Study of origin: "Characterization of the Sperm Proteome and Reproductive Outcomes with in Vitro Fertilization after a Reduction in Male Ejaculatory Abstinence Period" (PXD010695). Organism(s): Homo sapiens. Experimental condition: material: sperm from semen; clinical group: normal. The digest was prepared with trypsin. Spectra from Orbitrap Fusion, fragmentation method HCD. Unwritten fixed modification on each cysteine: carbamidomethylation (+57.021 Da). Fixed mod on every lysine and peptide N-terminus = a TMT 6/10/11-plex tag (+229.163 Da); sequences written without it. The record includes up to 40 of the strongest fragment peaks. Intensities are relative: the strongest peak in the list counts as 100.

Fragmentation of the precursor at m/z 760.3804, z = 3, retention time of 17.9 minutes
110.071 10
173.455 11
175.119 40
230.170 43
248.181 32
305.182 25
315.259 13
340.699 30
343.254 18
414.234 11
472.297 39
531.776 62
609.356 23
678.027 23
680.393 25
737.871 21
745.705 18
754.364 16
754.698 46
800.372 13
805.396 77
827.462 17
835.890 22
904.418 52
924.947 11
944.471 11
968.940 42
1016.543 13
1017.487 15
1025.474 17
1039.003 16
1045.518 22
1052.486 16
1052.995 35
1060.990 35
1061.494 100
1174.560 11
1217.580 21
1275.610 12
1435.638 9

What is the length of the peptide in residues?
A total of 17 residues.

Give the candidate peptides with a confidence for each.
#1 LEHAFCTETRPYNQGAR	near certain

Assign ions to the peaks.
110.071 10 immonium H
173.455 11 n/a
175.119 40 y1
230.170 43 cleaved tag
248.181 32 n/a
305.182 25 b3²⁺
315.259 13 a1
340.699 30 b4²⁺
343.254 18 b1
414.234 11 b5²⁺
472.297 39 b2
531.776 62 y9²⁺
609.356 23 b3
678.027 23 n/a
680.393 25 b4
737.871 21 b10²⁺
745.705 18 n/a
754.364 16 n/a
754.698 46 parent-NH3³⁺
800.372 13 y13²⁺
805.396 77 y7
827.462 17 b5
835.890 22 y14²⁺
904.418 52 y15²⁺
924.947 11 b13²⁺
944.471 11 y8-NH3
968.940 42 y16²⁺
1016.543 13 n/a
1017.487 15 b15²⁺
1025.474 17 n/a
1039.003 16 n/a
1045.518 22 y9-NH3
1052.486 16 n/a
1052.995 35 n/a
1060.990 35 n/a
1061.494 100 n/a
1174.560 11 y10-NH3
1217.580 21 b8
1275.610 12 y11-NH3
1435.638 9 y12-NH3

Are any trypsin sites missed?
No site was missed.

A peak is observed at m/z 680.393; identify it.
mz=680.393; ion=b4; description=the first 4 residues (LEHA), charge 1+

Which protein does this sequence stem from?
Methylthioribose-1-phosphate isomerase (MRI1, Q9BV20), residues 194 to 210.